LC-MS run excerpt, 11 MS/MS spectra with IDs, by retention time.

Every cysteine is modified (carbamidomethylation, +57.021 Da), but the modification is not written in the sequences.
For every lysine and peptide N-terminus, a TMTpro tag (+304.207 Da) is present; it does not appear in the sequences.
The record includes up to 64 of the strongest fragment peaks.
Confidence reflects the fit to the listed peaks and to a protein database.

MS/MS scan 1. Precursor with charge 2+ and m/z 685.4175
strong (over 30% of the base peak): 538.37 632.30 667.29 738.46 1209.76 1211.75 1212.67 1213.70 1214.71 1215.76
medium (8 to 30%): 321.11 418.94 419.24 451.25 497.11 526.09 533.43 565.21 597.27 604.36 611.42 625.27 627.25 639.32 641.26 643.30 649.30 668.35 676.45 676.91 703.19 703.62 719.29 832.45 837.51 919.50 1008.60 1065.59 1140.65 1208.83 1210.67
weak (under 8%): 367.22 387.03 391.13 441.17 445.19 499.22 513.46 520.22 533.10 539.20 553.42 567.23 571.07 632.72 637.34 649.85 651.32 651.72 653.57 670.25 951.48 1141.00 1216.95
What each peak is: 451.25 y1, 538.37 y2, 651.32 y3, 738.46 y4, 837.51 y5, 951.48 y6, 1008.60 y7, 419.24 b2, 632.30 b4, 719.29 b5, 832.45 b6, 919.50 b7, 520.22 y2-H2O, 391.13 a2, 604.36 a4, 676.45 parent-H2O 2+, 539.20 y2 iso1
What it could be:
1. GGNVSLSK (99%)
Share of listed intensity explained: 25%; Bonds covered: 7 of 7

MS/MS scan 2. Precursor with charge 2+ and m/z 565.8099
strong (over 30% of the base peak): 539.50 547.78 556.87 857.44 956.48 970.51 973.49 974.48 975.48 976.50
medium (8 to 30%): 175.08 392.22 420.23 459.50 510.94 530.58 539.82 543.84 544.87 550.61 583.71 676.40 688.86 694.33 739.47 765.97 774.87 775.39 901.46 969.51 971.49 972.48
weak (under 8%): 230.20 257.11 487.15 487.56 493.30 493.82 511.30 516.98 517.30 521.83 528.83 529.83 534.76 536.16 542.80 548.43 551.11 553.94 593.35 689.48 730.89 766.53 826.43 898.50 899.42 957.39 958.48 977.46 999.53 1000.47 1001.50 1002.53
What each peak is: 175.08 y1, 739.47 y7, 392.22 b1, 536.16 b3, 593.35 b4, 694.33 b5, 857.44 b6, 956.48 b7, 257.11 y2-NH3, 420.23 y3-NH3, 676.40 b5-H2O, 556.87 parent-H2O 2+, 957.39 b7 iso1
What it could be:
1. SGSGTYVR (95%)
Share of listed intensity explained: 24%; Bonds covered: 6 of 7

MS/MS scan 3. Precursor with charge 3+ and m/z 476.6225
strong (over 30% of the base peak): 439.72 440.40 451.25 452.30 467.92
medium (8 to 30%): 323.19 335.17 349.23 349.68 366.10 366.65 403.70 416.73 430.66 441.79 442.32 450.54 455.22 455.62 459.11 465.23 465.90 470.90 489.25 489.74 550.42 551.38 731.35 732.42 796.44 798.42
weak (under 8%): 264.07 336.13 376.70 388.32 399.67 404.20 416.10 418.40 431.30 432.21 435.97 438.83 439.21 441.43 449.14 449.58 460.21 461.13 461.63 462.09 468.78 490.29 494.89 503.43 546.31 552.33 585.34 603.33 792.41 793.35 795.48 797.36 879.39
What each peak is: 451.25 y1, 550.42 y2, 349.23 y3 2+, 441.79 y6 2+, 418.40 b1, 546.31 b2, 603.33 b3, 731.35 b5, 366.10 b5 2+, 439.72 b6 2+, 489.74 b7 2+, 585.34 b3-H2O, 430.66 b6-H2O 2+, 470.90 parent-H2O 3+, 452.30 y1 iso1, 551.38 y2 iso1, 732.42 b5 iso1
What it could be:
1. LQGGAM(+15.99)VK (99%)
Share of listed intensity explained: 43%; Bonds covered: 6 of 7; Protein's organism: Streptomyces formicae

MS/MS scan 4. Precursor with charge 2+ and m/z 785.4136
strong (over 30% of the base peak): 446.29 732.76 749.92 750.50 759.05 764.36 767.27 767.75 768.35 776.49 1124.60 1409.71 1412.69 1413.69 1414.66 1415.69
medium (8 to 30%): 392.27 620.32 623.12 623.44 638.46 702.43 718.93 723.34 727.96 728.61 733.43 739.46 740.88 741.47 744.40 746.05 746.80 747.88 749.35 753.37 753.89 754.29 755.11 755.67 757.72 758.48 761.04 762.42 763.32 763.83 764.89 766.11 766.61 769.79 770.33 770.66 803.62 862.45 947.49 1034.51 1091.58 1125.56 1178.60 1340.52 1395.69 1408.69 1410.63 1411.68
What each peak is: 446.29 y4, 947.49 y9, 1034.51 y10, 1091.58 y11, 1178.60 y12, 392.27 b1, 623.44 b4, 862.45 b7, 1124.60 b9, 1395.69 b12, 762.42 y7-NH3, 702.43 b5-H2O, 776.49 parent-H2O 2+, 1125.56 b9 iso1
What it could be:
1. SSGSPAAFDTAVR (99%)
Share of listed intensity explained: 26%; Bonds covered: 7 of 12; Protein's organism: Streptomyces formicae

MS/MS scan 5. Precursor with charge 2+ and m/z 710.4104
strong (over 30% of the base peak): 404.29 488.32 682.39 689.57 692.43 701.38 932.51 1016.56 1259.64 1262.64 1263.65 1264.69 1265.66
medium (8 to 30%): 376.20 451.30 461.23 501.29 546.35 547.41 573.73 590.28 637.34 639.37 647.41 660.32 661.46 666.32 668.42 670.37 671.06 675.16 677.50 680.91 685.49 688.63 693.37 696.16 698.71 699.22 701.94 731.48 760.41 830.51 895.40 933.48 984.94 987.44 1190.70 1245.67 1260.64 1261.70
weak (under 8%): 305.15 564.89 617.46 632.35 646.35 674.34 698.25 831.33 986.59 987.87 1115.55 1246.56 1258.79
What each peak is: 488.32 y4, 660.32 y6, 731.48 y7, 830.51 y8, 1016.56 y10, 404.29 b1, 461.23 b2, 590.28 b3, 689.57 b4, 760.41 b5, 932.51 b7, 1245.67 b10, 376.20 a1, 661.46 a4, 701.38 parent-H2O 2+, 831.33 y8 iso1, 933.48 b7 iso1, 1246.56 b10 iso1
What it could be:
1. VGEVAGDLTVR (99%)
Share of listed intensity explained: 40%; Bonds covered: 7 of 10; Protein's organism: Streptomyces formicae

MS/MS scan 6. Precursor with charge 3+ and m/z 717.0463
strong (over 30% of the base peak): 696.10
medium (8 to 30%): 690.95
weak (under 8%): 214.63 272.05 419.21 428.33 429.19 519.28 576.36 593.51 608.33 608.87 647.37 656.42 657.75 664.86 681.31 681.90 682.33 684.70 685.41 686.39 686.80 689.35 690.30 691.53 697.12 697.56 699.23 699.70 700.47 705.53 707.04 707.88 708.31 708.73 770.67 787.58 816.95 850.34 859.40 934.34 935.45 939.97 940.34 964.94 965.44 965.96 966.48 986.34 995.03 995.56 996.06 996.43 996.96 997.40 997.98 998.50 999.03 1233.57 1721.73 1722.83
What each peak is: 428.33 y3, 690.95 b10 2+, 997.40 y8-H2O
What it could be:
1. NSSPEDVTVM(+15.99)ILDRPR (90%)
Share of listed intensity explained: 8%; Bonds covered: 2 of 15; Protein's organism: Streptomyces formicae

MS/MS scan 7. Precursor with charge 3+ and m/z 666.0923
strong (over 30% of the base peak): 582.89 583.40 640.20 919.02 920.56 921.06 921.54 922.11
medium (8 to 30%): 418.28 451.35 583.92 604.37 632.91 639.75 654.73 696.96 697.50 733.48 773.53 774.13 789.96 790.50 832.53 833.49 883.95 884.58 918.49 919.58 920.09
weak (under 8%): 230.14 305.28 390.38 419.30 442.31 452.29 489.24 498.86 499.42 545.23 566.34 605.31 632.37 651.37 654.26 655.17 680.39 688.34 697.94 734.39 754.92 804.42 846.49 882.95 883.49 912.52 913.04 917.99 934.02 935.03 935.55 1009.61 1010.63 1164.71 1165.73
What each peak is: 451.35 y1, 442.31 y2 2+, 498.86 y3 2+, 1164.71 y5, 582.89 y5 2+, 632.91 y6 2+, 696.96 y7 2+, 789.96 y9 2+, 418.28 b1, 489.24 b2, 604.37 b3, 733.48 b4, 832.53 b5, 773.53 b9 2+, 390.38 a1, 419.30 b1 iso1, 452.29 y1 iso1, 605.31 b3 iso1, 734.39 b4 iso1
What it could be:
1. IADEVPALKK (99%)
Share of listed intensity explained: 22%; Bonds covered: 8 of 9; Protein's organism: Streptomyces formicae

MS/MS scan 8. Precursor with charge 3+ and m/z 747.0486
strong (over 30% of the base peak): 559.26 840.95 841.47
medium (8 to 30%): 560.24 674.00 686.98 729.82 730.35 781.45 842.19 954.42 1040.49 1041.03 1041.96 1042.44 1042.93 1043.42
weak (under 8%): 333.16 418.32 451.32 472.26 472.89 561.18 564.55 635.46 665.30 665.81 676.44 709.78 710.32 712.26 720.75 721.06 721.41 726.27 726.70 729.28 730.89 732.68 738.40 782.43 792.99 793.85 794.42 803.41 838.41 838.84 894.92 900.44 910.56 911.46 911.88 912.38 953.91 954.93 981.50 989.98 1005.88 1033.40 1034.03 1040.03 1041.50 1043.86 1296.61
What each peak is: 333.16 y3, 559.26 y5, 674.00 y6, 472.26 y8 2+, 665.30 y11 2+, 729.82 y12 2+, 911.46 y15 2+, 418.32 b1, 781.45 b4, 910.56 b5, 981.50 b6, 1296.61 b8, 840.95 b11 2+, 954.42 b13 2+, 560.24 y5 iso1, 782.43 b4 iso1
What it could be:
1. ITFDEAWELRDPEASR (99%)
Share of listed intensity explained: 35%; Bonds covered: 8 of 15; Protein's organism: Streptomyces formicae

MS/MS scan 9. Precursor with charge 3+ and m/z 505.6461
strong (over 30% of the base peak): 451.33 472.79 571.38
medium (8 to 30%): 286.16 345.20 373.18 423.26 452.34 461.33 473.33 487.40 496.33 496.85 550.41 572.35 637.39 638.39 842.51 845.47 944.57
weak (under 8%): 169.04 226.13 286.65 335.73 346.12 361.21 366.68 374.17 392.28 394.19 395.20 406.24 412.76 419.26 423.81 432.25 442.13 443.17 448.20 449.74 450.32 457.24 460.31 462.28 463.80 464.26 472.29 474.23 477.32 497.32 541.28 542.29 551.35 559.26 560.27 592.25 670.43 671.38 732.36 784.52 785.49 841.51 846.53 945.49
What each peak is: 361.21 y3, 571.38 y5, 286.16 y5 2+, 670.43 y6, 335.73 y6 2+, 449.74 y8 2+, 732.36 b4, 845.47 b5, 423.26 b5 2+, 944.57 b6, 472.79 b6 2+, 457.24 y4-NH3, 572.35 y5 iso1, 671.38 y6 iso1, 846.53 b5 iso1, 945.49 b6 iso1
What it could be:
1. IQADLVPISVR (99%)
Share of listed intensity explained: 44%; Bonds covered: 5 of 10; Protein's organism: Streptomyces formicae

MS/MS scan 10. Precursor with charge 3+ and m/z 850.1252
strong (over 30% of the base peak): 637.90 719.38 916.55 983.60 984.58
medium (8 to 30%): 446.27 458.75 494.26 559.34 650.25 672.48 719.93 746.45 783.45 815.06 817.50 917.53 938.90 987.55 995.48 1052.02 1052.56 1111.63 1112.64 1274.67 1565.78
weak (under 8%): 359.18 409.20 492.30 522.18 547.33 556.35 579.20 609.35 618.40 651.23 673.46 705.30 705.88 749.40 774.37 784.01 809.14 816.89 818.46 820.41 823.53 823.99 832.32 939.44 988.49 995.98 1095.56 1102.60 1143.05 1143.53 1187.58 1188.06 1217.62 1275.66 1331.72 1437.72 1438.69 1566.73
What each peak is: 359.18 y3, 446.27 y4, 559.34 y5, 672.48 y6, 983.60 y9, 492.30 y9 2+, 1111.63 y10, 556.35 y10 2+, 1331.72 y12, 816.89 y15 2+, 547.33 b2, 618.40 b3, 746.45 b4, 817.50 b5, 916.55 b6, 458.75 b6 2+, 987.55 b7, 494.26 b7 2+, 1102.60 b8, 1217.62 b9, 1437.72 b11, 719.38 b11 2+, 1565.78 b12, 783.45 b12 2+, 938.90 b15 2+, 995.48 b16 2+, 1052.02 b17 2+, 1095.56 b18 2+, 1187.58 b20 2+, 774.37 b12-H2O 2+, 637.90 y11 2+ or b10 2+, 1274.67 y11 or b10, 673.46 y6 iso1, 818.46 b5 iso1, 917.53 b6 iso1, 984.58 y9 iso1, 988.49 b7 iso1, 1112.64 y10 iso1, 1438.69 b11 iso1, 1566.73 b12 iso1
What it could be:
1. ELAQAVADDGYQPDVIISIAR (99%)
Share of listed intensity explained: 79%; Bonds covered: 15 of 20; Protein's organism: Streptomyces formicae

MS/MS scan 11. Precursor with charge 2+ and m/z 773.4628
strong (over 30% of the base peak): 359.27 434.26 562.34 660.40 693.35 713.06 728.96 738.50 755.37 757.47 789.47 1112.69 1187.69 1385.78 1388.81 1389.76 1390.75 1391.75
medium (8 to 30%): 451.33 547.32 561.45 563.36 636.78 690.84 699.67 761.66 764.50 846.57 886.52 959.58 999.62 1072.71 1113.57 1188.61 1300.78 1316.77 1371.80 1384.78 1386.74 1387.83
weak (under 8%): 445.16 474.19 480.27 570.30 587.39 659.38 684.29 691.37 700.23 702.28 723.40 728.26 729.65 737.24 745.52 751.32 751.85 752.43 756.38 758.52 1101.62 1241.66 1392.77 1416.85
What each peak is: 359.27 y3, 474.19 y4, 587.39 y5, 757.47 y7, 886.52 y8, 999.62 y9, 1112.69 y10, 434.26 b1, 547.32 b2, 660.40 b3, 789.47 b4, 846.57 b5, 959.58 b6, 1072.71 b7, 1187.69 b8, 1300.78 b9, 1371.80 b10, 570.30 y5-NH3, 764.50 parent-H2O 2+, 758.52 y7 iso1, 1113.57 y10 iso1, 1188.61 b8 iso1
What it could be:
1. EILEGILDLAR (99%)
Share of listed intensity explained: 40%; Bonds covered: 10 of 10; Protein's organism: Streptomyces formicae

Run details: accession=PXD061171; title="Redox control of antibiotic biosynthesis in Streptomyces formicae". The sample derives from Streptomyces formicae. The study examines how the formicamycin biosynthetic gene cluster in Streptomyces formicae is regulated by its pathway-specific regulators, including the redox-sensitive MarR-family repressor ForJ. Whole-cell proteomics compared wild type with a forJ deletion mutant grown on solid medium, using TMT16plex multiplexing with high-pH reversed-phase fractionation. Digest: trypsin. Instrument and fragmentation method: Orbitrap Eclipse, CID. MS2 resolution: low (0.5 m/z tolerance).